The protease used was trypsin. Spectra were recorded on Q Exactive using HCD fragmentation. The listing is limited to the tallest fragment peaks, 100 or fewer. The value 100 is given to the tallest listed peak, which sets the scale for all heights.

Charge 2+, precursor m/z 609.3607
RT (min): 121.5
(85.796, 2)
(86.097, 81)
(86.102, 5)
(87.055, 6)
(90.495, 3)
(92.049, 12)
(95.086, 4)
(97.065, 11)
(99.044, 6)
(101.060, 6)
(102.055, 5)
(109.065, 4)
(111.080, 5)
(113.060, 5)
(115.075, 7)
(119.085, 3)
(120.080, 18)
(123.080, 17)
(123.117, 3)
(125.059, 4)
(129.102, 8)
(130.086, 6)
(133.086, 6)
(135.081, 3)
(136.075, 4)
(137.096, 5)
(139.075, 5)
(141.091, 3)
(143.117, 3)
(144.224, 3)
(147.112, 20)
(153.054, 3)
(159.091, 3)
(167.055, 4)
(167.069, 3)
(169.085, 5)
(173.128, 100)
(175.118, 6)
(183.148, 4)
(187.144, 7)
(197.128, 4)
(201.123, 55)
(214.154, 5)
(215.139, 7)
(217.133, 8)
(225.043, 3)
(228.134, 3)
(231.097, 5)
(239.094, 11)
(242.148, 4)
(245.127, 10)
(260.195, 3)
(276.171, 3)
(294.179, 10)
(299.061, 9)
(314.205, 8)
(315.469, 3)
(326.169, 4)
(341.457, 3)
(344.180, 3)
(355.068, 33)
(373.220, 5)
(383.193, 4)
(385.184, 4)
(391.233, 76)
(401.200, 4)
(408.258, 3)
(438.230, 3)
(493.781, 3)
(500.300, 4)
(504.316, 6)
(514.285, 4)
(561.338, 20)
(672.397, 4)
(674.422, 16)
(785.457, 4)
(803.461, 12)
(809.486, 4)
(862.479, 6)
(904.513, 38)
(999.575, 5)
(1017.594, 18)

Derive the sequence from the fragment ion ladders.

The precursor's neutral mass is 1216.707 Da, given m/z 609.3607 and charge 2+.

The y ions, taken from the C-terminus, build up from water plus a proton (19.018):
y1 147.112: +128.094 = K
y2 294.179: +147.067 = F
y3 391.233: +97.054 = P
y4 504.316: +113.083 = L/I
y5 561.338: +57.022 = G
y6 674.422: +113.084 = L/I
y7 803.461: +129.039 = E
y8 904.513: +101.052 = T
y9 1017.594: +113.081 = L/I
MH+ exceeds the last y ion by 200.12, corresponding to perhaps L/I + S, or T + V (order unknown)

b ladder from the N-terminus, baseline proton = 1.007:
b2 201.123: +200.116 = perhaps L/I + S, or T + V (order unknown)
b3 314.205: +113.082 = L/I

Combined: {200.116}LTELGLPFK. These steps give only the mass of each gap. Each L may be isoleucine.

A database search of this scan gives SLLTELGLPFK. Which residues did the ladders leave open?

SL accounts for the 200.116 gap (calc. 200.116).
Calculated mass 1216.707 Da; observed 1216.707 Da.

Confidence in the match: very high, 99%
Fragment ions:
147.112 → y1
294.179 → y2
391.233 → y3
504.316 → y4
561.338 → y5
674.422 → y6
803.461 → y7
904.513 → y8
1017.594 → y9
201.123 → b2
314.205 → b3
129.102 → y1-18
130.086 → y1-17
276.171 → y2-18
373.220 → y3-18
785.457 → y7-18
999.575 → y9-18
500.300 → y9-18^2
173.128 → a2
187.144 → internal LT-28
197.128 → internal LT-18
215.139 → internal LT
217.133 → internal PF-28
231.097 → internal TE
245.127 → internal PF
326.169 → internal LTE-18
344.180 → internal LTE
401.200 → internal TELG
86.097 → imm. L/I
102.055 → imm. E
120.080 → imm. F